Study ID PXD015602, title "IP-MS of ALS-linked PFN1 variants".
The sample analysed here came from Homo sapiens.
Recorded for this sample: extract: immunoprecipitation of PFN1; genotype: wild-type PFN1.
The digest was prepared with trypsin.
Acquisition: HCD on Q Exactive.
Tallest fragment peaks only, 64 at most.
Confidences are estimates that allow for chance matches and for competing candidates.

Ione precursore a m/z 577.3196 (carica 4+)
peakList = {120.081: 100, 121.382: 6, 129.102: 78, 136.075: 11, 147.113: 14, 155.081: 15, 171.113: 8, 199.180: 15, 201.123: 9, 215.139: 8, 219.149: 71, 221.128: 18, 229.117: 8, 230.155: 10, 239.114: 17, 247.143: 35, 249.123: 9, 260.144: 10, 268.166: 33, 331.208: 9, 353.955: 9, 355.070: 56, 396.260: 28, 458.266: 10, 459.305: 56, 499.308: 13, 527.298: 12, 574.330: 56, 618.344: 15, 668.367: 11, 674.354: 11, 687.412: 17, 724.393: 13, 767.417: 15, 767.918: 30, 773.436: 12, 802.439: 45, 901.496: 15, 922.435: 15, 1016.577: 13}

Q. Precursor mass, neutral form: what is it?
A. By the relation M = (m/z − 1.00728) × 4, M is 2305.249 Da.

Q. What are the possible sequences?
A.
* VFMKPGLPTTFATLDIDGVRK	0.99

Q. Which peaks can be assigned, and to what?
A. 120.081 F immonium, 129.102 y1-H2O, 147.113 y1, 155.081 int PG, 171.113 int GL, 201.123 int LD-CO, 215.139 int TL, 219.149 a2, 221.128 int TF-CO, 229.117 int LD, 230.155 y4^2, 247.143 b2, 249.123 int TF, 260.144 int MK, 268.166 int PGL, 396.260 int KPGL, 458.266 y8^2, 459.305 y4, 574.330 y5, 668.367 y12^2, 687.412 y6, 767.417 y14^2, 773.436 b7, 802.439 y7, 1016.577 y9

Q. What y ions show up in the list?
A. y1, y4, y5, y6, y7, y8, y9, y12 and y14.

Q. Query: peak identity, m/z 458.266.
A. m/z 458.266 is assigned as y8^2, that is, the last 8 residues (LDIDGVRK), charge 2+.

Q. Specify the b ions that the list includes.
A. b2 and b7.

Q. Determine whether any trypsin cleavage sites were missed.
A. The enzyme failed to cut after R20, giving a count of 1.